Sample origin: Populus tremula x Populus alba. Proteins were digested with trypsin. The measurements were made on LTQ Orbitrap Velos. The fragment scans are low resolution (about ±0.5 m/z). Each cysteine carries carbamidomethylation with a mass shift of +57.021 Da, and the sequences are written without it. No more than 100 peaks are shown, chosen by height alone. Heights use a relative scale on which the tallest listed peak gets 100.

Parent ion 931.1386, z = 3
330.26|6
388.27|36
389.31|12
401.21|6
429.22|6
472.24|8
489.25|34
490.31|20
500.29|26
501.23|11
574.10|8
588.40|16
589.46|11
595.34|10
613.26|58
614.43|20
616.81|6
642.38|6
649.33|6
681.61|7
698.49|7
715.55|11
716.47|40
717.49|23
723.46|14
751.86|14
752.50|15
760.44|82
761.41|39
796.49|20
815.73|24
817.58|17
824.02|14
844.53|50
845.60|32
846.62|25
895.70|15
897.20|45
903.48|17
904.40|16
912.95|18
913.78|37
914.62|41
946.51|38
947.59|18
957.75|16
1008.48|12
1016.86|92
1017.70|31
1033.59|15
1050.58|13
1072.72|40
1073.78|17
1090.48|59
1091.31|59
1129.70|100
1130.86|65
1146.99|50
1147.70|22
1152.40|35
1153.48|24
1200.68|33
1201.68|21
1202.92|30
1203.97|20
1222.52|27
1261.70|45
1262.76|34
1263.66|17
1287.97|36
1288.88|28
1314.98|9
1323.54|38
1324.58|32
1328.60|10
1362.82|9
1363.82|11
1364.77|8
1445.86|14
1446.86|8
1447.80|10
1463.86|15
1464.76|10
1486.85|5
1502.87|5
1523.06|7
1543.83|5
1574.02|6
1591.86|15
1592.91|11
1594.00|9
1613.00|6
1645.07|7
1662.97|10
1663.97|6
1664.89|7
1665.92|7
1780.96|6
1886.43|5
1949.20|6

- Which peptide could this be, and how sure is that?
  - AAEEVIFGESEVTTGAAGDLQQVTGLAK - secure

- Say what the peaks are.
  388.27: y4
389.31: y4 isotope
401.21: b4
489.25: y5
500.29: b5
501.23: b5 isotope
588.40: y6
595.34: b6-H2O
613.26: b6
614.43: b6 isotope
698.49: y7-H2O
715.55: y15++
716.47: y7
717.49: y7 isotope
723.46: b14-H2O++
751.86: b15-H2O++
760.44: b7
761.41: b7 isotope
796.49: b16++
815.73: y17++
817.58: b8
844.53: y8
845.60: y8 isotope
946.51: b9
947.59: b9 isotope
957.75: y9
1016.86: y21++
1033.59: b10
1072.72: y10
1073.78: y10 isotope
1090.48: y22++
1129.70: y11
1130.86: y11 isotope
1146.99: y23++
1152.40: b23++
1200.68: y12
1201.68: y12 isotope
1202.92: b24++
1261.70: b12
1262.76: b12 isotope
1287.97: b26++
1323.54: b27++
1362.82: b13
1463.86: b14
1464.76: b14 isotope
1502.87: b15-H2O
1591.86: b16
1592.91: b16 isotope
1662.97: b17
1663.97: b17 isotope

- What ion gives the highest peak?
  The identity of the m/z 1129.70 peak is y11: the last 11 residues (GDLQQVTGLAK), charge 1+.